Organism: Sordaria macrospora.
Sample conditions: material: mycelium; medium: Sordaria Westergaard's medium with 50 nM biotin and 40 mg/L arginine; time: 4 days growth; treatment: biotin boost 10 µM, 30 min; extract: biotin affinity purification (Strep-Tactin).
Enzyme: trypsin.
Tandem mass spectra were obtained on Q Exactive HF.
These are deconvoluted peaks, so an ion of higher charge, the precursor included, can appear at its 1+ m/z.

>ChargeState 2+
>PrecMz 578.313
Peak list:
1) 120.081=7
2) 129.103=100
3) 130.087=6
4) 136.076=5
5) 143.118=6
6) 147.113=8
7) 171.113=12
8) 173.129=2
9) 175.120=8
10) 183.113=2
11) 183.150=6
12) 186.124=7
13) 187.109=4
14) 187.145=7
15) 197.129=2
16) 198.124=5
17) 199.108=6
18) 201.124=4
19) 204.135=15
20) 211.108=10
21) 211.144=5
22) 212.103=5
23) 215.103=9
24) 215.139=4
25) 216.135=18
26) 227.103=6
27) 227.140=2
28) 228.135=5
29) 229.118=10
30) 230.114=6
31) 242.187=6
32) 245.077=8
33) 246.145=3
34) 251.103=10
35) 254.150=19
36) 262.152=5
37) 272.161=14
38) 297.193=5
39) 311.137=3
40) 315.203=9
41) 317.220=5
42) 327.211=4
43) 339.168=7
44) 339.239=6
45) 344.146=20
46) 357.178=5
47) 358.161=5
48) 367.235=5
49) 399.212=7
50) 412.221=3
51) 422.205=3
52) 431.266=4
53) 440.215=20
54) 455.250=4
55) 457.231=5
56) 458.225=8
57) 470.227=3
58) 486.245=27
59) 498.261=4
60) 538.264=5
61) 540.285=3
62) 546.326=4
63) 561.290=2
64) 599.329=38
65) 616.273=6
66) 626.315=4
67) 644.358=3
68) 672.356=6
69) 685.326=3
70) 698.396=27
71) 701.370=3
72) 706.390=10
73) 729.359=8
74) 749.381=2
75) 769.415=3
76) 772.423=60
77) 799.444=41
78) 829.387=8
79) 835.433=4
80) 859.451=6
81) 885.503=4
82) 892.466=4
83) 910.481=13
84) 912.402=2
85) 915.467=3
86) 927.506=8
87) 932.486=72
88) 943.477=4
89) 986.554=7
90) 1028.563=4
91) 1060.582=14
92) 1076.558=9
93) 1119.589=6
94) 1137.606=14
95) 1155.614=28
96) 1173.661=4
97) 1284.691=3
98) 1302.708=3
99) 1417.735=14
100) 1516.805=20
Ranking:
  (fo)-VTQTVLSHSR: 80%
  VT(fo)QTVLSHSR: 5%
Protein: Biotin carboxylase (SMACR_09567, A0A8S8ZG96) | Location: 959-968 | Organism: Sordaria macrospora | Measured neutral mass: 1154.611 Da
Fragment annotation (top candidate): {"175.120": "y1 +R", "262.152": "y2 +S", "399.212": "y3 +H", "486.245": "y4 +S", "599.329": "y5 +L", "698.396": "y6 +V", "799.444": "y7 +T", "927.506": "y8 +Q", "1028.563": "y9 +T", "229.118": "b2 +(fo)-VT", "357.178": "b3 +Q", "458.225": "b4 +T", "910.481": "y8-NH3", "455.250": "y8-H2O²⁺", "211.108": "b2-H2O", "339.168": "b3-H2O", "440.215": "b4-H2O", "201.124": "a2", "1155.614": "prec"}